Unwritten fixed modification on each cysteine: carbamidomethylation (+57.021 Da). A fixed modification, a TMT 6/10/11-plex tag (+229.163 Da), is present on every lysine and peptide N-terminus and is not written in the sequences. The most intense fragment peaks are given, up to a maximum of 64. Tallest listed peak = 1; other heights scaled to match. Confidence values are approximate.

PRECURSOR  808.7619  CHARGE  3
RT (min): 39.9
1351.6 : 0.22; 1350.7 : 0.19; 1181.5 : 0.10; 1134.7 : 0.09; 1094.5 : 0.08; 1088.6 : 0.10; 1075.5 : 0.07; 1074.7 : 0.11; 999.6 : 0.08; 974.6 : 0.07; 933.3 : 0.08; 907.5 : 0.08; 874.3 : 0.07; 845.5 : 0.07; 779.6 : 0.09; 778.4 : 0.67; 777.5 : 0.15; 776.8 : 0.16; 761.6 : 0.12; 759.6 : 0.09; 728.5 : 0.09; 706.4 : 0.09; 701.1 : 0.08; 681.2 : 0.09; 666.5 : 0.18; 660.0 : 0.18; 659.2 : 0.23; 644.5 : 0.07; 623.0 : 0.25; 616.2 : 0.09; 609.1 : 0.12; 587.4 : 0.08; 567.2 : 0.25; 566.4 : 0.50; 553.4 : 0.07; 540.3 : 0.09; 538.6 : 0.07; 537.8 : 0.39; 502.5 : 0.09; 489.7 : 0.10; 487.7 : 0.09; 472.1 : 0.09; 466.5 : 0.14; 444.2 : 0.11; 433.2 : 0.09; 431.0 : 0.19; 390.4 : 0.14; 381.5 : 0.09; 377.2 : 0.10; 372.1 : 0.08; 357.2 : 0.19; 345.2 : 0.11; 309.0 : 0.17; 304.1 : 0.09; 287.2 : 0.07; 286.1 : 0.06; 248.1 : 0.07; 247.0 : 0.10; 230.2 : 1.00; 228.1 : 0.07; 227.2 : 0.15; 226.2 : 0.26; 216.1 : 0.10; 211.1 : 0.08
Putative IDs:
- GKPFADGISWEPQYNTR - 0.99
Modifications: only the fixed ones | Mass error: -0.0 ppm | Backbone bonds with an ion: 11 of 16 | From protein: Carotenoid-cleaving dioxygenase, mitochondrial (Bco2, Q99NF1) | Order not fixed by the main ion series: P3-D6, N15-R17
Matched peaks: b1+ (287.2), y3+ (390.4), b6++ (537.8), y4+ (553.4), b7++ (566.4), b8++ (623.0), b2+ (644.5), b9++ (666.5), y5+ (681.2), b10++ (759.6), y6+ (778.4), y7+ (907.5), b6+ (1074.7), b6+ isotope (1075.5), y11+ (1350.7)

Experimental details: Derived from Mus musculus. The sample was digested using trypsin. The experiment used Orbitrap Eclipse as its mass spectrometer. Low-resolution MS/MS; allow 0.5 m/z on fragment masses.